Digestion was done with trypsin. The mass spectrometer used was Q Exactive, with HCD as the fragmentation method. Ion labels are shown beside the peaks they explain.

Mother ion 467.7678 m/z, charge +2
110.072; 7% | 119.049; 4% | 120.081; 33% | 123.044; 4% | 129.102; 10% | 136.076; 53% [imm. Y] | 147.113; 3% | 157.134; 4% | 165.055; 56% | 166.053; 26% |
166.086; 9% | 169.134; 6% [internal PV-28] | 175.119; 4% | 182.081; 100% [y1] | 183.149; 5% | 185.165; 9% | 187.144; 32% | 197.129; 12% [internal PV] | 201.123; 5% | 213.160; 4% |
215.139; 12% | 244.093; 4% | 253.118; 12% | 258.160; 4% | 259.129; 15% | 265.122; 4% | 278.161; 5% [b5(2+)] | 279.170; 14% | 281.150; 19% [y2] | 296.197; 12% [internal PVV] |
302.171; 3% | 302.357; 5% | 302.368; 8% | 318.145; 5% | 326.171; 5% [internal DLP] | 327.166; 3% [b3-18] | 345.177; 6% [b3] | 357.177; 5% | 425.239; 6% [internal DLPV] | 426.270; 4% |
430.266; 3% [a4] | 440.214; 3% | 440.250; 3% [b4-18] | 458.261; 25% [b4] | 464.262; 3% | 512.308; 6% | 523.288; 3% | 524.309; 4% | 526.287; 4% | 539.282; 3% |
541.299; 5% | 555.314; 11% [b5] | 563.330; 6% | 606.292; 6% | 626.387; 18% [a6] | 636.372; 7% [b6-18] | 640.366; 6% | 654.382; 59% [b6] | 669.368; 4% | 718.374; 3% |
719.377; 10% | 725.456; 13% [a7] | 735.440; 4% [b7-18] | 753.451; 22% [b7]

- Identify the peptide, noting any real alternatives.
  KTDLPVVY (99%)